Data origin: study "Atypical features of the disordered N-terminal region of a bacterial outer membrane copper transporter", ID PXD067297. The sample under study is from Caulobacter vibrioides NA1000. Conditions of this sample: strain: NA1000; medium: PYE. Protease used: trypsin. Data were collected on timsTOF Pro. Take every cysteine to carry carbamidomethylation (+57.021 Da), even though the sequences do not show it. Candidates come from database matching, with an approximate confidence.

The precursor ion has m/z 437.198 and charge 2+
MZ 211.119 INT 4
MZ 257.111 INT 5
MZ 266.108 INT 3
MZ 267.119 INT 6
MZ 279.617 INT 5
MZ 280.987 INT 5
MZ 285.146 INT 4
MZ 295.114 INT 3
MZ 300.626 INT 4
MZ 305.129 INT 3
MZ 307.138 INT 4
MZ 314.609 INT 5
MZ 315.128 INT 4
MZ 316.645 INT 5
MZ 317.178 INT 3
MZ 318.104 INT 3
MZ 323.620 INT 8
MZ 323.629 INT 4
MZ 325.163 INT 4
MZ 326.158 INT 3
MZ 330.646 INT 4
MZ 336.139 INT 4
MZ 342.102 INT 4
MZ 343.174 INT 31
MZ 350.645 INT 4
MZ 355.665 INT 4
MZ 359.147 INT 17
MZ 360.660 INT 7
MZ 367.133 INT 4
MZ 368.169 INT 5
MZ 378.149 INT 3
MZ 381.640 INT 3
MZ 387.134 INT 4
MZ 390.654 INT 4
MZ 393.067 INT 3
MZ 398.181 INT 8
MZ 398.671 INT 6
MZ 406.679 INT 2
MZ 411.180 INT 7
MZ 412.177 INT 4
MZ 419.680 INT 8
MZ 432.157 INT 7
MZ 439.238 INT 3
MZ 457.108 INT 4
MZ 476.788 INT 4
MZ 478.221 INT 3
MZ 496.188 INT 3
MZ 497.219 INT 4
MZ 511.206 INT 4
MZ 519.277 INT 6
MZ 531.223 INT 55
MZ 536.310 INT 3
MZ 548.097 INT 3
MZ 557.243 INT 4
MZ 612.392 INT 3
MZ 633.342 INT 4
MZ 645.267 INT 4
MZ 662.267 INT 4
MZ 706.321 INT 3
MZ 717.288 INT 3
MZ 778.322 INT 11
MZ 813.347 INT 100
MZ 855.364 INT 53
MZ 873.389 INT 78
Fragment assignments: 267.119 -> a(2) | 295.114 -> b(2) | 378.149 -> b(3)-CH4SO | 873.389 -> precursor
Match: M[Oxidation]FM[Oxidation]DAVK, probability 60%